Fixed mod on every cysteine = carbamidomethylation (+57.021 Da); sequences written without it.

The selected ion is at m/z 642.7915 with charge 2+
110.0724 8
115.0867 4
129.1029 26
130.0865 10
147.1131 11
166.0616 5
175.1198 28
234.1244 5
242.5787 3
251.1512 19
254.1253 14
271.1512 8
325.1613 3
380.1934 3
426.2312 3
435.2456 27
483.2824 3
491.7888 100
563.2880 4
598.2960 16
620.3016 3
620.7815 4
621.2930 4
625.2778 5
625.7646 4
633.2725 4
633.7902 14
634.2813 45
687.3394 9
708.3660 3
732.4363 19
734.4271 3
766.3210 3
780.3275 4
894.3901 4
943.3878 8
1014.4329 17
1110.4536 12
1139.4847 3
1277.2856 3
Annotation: 175.1198 y1, 254.1253 b2-NH3, 271.1512 b2, 325.1613 b3-NH3, 620.3016 y5, 633.7902 prec-H2O++, 634.2813 prec-NH3++, 766.3210 b6, 780.3275 y6, 894.3901 b7, 943.3878 y7, 1014.4329 y8, 1110.4536 b9
Likeliest peptide: NRAYCTQSER, probability 0.99
PTMs: only the fixed ones
Calculated monoisotopic mass: 1283.5677 Da
Share of listed intensity explained: 35%
Source protein: GDH/6PGL endoplasmic bifunctional protein (H6pd, Q8CFX1)
Residues: 372-381

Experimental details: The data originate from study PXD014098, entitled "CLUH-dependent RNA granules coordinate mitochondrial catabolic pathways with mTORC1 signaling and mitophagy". Organism(s): Mus musculus. Proteins were digested with trypsin. The instrument was Q Exactive, and the fragmentation method was HCD.